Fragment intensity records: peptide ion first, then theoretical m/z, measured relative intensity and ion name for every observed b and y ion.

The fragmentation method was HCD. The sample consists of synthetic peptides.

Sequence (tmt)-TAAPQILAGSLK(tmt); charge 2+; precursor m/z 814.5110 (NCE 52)
331.218 100 <b1>; 376.276 20 <y1>
402.255 75 <b2>; 473.292 40 <b3>
489.360 5 <y2>; 570.345 3 <b4>
576.392 2 <y3>; 633.413 4 <y4>
698.403 10 <b5>; 704.450 3 <y5>
811.488 2 <b6>; 817.534 1 <y6>

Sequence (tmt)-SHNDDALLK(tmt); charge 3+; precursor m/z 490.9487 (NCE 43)
227.634 19 <b2^2+>; 284.656 36 <b3^2+>
317.202 21 <b1>; 342.169 59 <b4^2+>
376.276 72 <y1>; 399.683 100 <b5^2+>
435.201 13 <b6^2+>; 454.261 38 <b2>
489.360 66 <y2>; 568.304 3 <b3>
602.444 13 <y3>; 673.481 5 <y4>
683.331 3 <b4>; 788.508 1 <y5>
798.358 13 <b5>; 1154.637 2 <y8>

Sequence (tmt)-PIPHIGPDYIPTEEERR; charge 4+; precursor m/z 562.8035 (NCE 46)
166.114 3 <y2^2+>; 175.119 21 <y1>
230.635 2 <y3^2+>; 295.156 1 <y4^2+>
327.223 3 <b1>; 331.220 4 <y2>
337.713 11 <b4^2+>; 422.766 2 <b6^2+>
440.307 100 <b2>; 458.728 13 <y7^2+>
460.263 2 <y3>; 515.270 2 <y8^2+>
528.806 3 <b8^2+>; 537.360 5 <b3>
596.801 2 <y9^2+>; 674.419 7 <b4>
731.352 2 <y12^2+>; 856.424 3 <y14^2+>
916.448 4 <y7>

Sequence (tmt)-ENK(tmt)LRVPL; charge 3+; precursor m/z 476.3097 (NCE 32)
229.155 100 <y2>; 328.223 7 <y3>
359.213 10 <b1>; 415.760 50 <b3^2+>
472.302 30 <b4^2+>; 477.837 4 <y6^2+>
484.324 4 <y4>; 534.858 21 <y7^2+>
550.353 12 <b5^2+>; 597.408 4 <y5>
599.887 13 <b6^2+>

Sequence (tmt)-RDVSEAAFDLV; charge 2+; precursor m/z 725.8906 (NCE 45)
118.086 7 <y1>; 231.170 14 <y2>
386.271 13 <b1>; 408.724 100 <b5^2+>
444.243 70 <b6^2+>; 479.761 39 <b7^2+>
501.298 17 <b2>; 553.296 5 <b8^2+>
600.367 3 <b3>; 610.809 28 <b9^2+>
687.399 3 <b4>; 816.441 46 <b5>
887.478 27 <b6>; 958.516 23 <b7>
1105.584 4 <b8>; 1220.611 13 <b9>

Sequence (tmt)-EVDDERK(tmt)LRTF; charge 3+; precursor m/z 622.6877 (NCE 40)
166.086 3 <y1>; 267.134 3 <y2>
359.213 24 <b1>; 423.235 2 <y3>
447.292 2 <y5^2+>; 458.281 10 <b2>
525.343 16 <y6^2+>; 536.319 5 <y4>
573.308 51 <b3>; 589.864 92 <y7^2+>
647.377 24 <y8^2+>; 688.335 100 <b4>
704.891 2 <y9^2+>; 722.414 3 <b8^2+>
754.425 4 <y10^2+>; 817.378 4 <b5>
893.577 4 <y5>

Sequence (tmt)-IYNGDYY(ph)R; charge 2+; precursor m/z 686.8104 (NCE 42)
175.119 100 <y1>; 343.254 79 <b1>
418.149 12 <y2>; 506.318 29 <b2>
581.212 98 <y3>; 620.361 16 <b3>
677.382 14 <b4>; 696.239 6 <y4>
753.260 17 <y5>; 792.409 83 <b5>
867.303 9 <y6>; 955.472 11 <b6>
1030.367 22 <y7>

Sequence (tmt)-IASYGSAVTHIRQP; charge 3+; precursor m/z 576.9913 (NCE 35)
116.071 32 <y1>; 325.690 41 <y5^2+>
343.254 14 <b1>; 376.214 26 <y6^2+>
400.230 31 <y3>; 414.291 18 <b2>
425.748 10 <y7^2+>; 501.323 51 <b3>
513.314 58 <y4>; 533.294 6 <y10^2+>
650.373 59 <y5>; 664.387 19 <b4>
721.408 42 <b5>; 743.422 11 <b12^2+>
751.421 100 <y6>; 807.452 9 <b13^2+>
808.440 57 <b6>; 850.489 27 <y7>
879.477 68 <b7>; 921.526 12 <y8>
978.546 17 <b8>; 1065.580 8 <y10>
1079.593 16 <b9>

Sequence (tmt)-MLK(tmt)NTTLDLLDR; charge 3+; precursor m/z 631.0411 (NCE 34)
175.119 90 <y1>; 290.146 2 <y2>
361.211 12 <b1>; 403.230 3 <y3>
416.280 12 <b3^2+>; 473.301 11 <b4^2+>
474.295 7 <b2>; 516.314 64 <y4>
523.825 12 <b5^2+>; 574.349 18 <b6^2+>
688.405 100 <b8^2+>; 709.414 3 <y10^2+>
744.425 4 <y6>; 744.947 16 <b9^2+>
765.956 8 <y11^2+>; 801.489 5 <b10^2+>
845.473 5 <y7>; 859.002 36 <b11^2+>
946.520 3 <y8>; 1060.563 2 <y9>

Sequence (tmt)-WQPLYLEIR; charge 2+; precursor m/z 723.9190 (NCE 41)
175.119 80 <y1>; 288.203 95 <y2>
416.250 65 <b1>; 417.246 18 <y3>
530.330 8 <y4>; 544.308 100 <b2>
641.361 7 <b3>; 693.393 10 <y5>
754.445 39 <b4>; 806.477 5 <y6>
903.530 44 <y7>; 917.508 27 <b5>
1030.592 8 <b6>; 1031.588 18 <y8>
1159.635 6 <b7>